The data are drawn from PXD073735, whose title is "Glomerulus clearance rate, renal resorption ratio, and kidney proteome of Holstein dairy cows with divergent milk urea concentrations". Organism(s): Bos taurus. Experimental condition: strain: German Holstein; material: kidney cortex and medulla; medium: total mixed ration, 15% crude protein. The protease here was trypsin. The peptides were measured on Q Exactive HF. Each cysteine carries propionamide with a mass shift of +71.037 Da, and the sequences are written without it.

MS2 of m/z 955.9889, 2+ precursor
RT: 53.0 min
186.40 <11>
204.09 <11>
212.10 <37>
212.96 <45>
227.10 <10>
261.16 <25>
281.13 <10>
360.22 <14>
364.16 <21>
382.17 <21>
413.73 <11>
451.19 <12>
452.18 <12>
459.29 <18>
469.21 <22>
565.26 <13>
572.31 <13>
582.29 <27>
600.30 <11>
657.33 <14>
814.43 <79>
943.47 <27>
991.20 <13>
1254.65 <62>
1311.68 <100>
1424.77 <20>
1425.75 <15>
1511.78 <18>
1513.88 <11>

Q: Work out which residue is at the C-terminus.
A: Lysine, written K.

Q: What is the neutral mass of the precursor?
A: Take the m/z, subtract 1.00728, multiply what remains by 2, and you get 1909.963 Da.

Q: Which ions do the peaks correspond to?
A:
- y2+ +NK, 261.16
- y3+ +V, 360.22
- y4+ +V, 459.29
- y7+ +PEE, 814.43
- y8+ +E, 943.47
- y11+ +PTL, 1254.65
- y12+ +G, 1311.68
- y13+ +L, 1424.77
- b2+ +NP, 212.10
- b6+, 600.30
- b7+ +G, 657.33
- b3-H2O+, 281.13
- b4-H2O+, 382.17
- b5-H2O+, 469.21
- b6-H2O+, 582.29
- a6+, 572.31
- int(EP), 227.10

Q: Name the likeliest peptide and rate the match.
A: NPSTSLGPTLEPEEVVNK (99%)

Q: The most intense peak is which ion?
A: mz=1311.68; ion=y12+; description=the last 12 residues (GPTLEPEEVVNK), charge 1+